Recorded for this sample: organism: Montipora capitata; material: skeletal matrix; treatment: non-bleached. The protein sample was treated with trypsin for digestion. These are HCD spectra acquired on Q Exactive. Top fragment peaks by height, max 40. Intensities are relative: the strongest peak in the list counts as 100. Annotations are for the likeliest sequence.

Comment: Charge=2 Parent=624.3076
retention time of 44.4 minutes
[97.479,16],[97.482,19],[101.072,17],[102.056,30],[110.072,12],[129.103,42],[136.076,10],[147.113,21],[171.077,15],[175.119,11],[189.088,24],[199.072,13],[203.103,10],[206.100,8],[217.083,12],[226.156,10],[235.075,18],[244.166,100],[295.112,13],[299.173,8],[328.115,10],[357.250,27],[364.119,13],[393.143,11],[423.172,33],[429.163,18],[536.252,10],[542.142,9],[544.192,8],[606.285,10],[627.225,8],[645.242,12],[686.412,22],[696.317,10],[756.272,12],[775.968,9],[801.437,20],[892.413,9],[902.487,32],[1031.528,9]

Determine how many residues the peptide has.
The peptide is 11 residues long.

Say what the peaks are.
y1 +K (147.113); y2 +P (244.166); y3 +I (357.250); y6 +TEV (686.412); y7 +D (801.437); y8 +T (902.487); y9 +E (1031.528); b2 +ES (217.083); y1-H2O (129.103); y2-H2O (226.156); b2-H2O (199.072); b3-H2O (328.115); b4-H2O (429.163); b5-H2O (544.192); b6-H2O (645.242); a1 (102.056); a2 (189.088)

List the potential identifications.
ESETDTEVIPK
Certainty: almost certain, 99%

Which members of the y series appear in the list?
y1, y2, y3, y6, y7, y8 and y9.